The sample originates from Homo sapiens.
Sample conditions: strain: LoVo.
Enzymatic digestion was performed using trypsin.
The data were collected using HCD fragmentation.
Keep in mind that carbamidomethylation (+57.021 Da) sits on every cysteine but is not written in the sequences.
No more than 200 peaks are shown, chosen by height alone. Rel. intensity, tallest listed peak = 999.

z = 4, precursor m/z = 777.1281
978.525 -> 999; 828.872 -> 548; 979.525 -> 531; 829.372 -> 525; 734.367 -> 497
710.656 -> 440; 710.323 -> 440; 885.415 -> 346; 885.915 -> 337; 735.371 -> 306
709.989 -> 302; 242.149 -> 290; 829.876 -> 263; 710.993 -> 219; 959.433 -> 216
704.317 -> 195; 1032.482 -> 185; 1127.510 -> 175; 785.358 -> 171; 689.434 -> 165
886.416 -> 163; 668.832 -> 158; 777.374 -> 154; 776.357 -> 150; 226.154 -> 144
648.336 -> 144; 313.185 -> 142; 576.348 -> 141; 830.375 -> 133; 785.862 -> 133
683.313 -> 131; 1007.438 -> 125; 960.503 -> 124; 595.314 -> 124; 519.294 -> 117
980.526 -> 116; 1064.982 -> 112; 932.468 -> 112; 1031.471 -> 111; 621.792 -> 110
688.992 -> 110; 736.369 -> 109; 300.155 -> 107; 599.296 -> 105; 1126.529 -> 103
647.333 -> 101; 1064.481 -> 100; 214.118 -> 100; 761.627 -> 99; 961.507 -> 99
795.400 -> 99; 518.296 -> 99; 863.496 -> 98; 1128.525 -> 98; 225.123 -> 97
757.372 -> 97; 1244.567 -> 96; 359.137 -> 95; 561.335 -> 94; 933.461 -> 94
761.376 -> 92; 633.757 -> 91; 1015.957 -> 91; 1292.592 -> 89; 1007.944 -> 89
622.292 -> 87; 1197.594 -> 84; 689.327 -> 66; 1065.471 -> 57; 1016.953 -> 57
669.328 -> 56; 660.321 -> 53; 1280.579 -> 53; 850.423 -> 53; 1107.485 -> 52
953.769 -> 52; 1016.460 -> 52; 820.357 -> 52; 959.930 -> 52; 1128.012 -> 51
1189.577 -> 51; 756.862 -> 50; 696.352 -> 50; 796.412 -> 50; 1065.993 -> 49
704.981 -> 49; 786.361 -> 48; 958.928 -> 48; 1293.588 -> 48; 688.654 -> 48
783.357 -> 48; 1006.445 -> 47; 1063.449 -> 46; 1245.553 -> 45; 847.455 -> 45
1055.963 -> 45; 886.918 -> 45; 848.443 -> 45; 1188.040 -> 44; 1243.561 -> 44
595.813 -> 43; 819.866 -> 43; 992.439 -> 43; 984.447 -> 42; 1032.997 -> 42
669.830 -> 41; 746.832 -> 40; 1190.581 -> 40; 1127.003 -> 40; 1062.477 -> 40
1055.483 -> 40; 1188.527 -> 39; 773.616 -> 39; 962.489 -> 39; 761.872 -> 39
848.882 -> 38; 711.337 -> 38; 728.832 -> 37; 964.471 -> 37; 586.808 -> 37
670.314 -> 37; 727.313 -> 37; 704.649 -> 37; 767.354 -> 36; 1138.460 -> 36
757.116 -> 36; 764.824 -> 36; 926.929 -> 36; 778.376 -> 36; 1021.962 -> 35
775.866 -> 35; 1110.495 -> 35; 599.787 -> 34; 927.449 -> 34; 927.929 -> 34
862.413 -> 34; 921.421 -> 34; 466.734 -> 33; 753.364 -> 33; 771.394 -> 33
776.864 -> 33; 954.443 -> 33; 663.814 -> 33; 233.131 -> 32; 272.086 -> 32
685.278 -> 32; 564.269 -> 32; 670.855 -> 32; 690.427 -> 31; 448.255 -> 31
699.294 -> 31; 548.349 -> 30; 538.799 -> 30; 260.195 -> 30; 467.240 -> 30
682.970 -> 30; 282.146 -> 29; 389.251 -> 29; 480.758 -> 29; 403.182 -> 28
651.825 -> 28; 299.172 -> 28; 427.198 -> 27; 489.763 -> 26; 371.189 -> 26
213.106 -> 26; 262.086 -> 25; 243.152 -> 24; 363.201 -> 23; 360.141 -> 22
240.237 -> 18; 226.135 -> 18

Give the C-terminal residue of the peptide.
Lysine [K].

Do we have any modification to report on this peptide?
Yes. The peptide carries the following: oxidation on M13.

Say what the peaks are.
y2 +LK = 260.195, y4 +QM = 519.294, y5 +E = 648.336, y6 +F = 795.400, y7 +H = 932.468, y7(2+) = 466.734, y9 +GH = 1126.529, y10 +A = 1197.594, y10(2+) = 599.296, y11(2+) +E = 663.814, y13(2+) +NE = 785.358, y14(2+) +S = 828.872, y15(2+) +L = 885.415, y16(2+) +M[Oxidation] = 958.928, y17(2+) +N = 1015.957, y18(2+) +P = 1064.481, y18(3+) = 709.989, b2 +KP = 226.154, b6 = 576.348, b7 +L = 689.434, b9 +SS = 863.496, b10 +D = 978.525, b10(2+) = 489.763, b12(2+) +PN = 595.314, b13(2+) +M[Oxidation] = 668.832, y14-H2O(2+) = 819.866, y14-NH3(2+) = 820.357, y16-CH4SO(2+) = 926.929, y17-NH3(2+) = 1007.438, y18-CH4SO(2+) = 1032.482, y18-H2O(2+) = 1055.483, y18-NH3(2+) = 1055.963, b4-NH3 = 363.201, b10-H2O = 960.503, b10-H2O(2+) = 480.758, b12-NH3(2+) = 586.808, b13-NH3(2+) = 660.321, NM[Oxidation] internal = 262.086, PNM[Oxidation] internal = 359.137, LSSD internal = 403.182, PGPPV internal = 448.255, PGPPVL internal = 561.335, PNM[Oxidation] internal M+1 = 360.141, y7(2+) M+1 = 467.240, b12(2+) M+1 = 595.813, b13(2+) M+1 = 669.328, b13(2+) M+2 = 669.830, y18(3+) M+1 = 710.323, y18(3+) M+2 = 710.656, y18(3+) M+3 = 710.993, y13(2+) M+1 = 785.862, y13(2+) M+2 = 786.361, y14(2+) M+1 = 829.372, y14(2+) M+2 = 829.876, y14(2+) M+3 = 830.375, y15(2+) M+1 = 885.915, y15(2+) M+2 = 886.416, y15(2+) M+3 = 886.918, b10-H2O M+1 = 961.507, b10 M+1 = 979.525, b10 M+2 = 980.526, y17-NH3(2+) M+1 = 1007.944, y17(2+) M+1 = 1016.460, y17(2+) M+2 = 1016.953, y18(2+) M+1 = 1064.982

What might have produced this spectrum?
KPGPPVLSSDPNM[Oxidation]LSNEEAGHHFEQMLK
Confidence: 0.99

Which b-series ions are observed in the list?
b2, b6, b7, b9, b10, b12 and b13.